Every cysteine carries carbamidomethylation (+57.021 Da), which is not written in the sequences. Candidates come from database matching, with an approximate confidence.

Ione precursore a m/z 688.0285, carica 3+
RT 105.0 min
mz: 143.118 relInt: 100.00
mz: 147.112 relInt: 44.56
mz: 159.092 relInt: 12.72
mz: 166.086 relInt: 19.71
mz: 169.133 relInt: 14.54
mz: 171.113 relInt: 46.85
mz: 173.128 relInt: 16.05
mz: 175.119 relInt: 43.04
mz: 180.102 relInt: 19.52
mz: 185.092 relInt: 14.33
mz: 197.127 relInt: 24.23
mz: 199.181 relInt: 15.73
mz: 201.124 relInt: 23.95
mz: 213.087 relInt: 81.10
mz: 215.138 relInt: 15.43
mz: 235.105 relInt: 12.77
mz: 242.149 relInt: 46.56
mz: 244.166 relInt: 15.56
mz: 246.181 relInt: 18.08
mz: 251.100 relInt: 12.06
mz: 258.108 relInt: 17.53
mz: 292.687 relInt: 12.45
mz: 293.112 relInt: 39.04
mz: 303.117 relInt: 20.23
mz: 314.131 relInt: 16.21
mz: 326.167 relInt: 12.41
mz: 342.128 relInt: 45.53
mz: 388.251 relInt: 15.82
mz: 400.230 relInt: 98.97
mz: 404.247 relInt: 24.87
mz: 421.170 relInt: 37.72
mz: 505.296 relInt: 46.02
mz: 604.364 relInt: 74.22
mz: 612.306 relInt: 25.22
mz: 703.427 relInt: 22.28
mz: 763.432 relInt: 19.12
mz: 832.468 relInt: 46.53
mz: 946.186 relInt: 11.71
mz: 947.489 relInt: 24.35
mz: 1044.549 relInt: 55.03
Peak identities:
mz,ion
143.118,a2+
147.112,y1+
171.113,b2+
246.181,y2+
342.128,internal PDE
404.247,y4+
421.170,internal YEQ
505.296,y5+
604.364,y6+
703.427,y7+
832.468,y8+
947.489,y9+
1044.549,y10+
Call: GIYEQLLSNPDEVVTGTVK (prob. 0.99)
Chemical formula: C91H148N22O32; Cleavages seen: 10 of 18; Order not shown by the fragments: G1-I2, Y3-N9, G16-T17

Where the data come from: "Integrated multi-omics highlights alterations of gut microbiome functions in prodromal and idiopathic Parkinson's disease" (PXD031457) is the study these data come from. Recorded for this sample: organism: human gut metagenome; material: feces. The sample was digested using trypsin. Recorded on Q Exactive HF.